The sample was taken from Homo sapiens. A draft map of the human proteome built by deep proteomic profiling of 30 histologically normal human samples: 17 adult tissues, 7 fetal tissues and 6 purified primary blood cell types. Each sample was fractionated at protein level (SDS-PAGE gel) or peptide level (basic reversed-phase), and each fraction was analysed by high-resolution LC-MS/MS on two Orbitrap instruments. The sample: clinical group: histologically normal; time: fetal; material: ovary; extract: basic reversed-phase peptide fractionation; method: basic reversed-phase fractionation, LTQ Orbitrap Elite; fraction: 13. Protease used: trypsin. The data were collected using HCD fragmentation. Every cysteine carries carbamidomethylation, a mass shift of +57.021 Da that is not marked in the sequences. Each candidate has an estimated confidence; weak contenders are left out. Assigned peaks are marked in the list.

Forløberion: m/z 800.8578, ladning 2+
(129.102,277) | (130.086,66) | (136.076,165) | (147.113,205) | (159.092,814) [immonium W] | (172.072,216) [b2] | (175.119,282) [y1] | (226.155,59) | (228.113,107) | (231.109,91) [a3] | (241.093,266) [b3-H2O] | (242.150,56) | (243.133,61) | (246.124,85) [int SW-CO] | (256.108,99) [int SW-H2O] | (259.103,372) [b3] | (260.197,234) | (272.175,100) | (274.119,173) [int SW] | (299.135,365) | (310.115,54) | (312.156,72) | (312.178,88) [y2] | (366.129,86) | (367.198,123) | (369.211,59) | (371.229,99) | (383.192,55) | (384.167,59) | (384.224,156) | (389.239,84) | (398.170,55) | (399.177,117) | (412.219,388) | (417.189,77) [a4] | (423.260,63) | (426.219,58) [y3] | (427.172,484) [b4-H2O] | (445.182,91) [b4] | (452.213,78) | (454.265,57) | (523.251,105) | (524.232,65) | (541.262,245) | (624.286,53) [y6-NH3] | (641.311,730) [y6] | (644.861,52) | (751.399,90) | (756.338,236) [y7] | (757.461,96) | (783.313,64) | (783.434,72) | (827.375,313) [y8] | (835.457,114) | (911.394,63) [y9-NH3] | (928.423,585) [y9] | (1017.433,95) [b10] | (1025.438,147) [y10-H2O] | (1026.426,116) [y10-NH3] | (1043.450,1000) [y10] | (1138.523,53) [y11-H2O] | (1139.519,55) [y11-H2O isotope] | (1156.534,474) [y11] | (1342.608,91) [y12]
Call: [Carbamyl]-GASWIDTADGSANHR
Certainty: 99%
Theoretical neutral mass: 1599.7026 Da
Error: -1.0 ppm
Intensity explained: 63%
Cleavages seen: 12 of 14
Taxon: Homo sapiens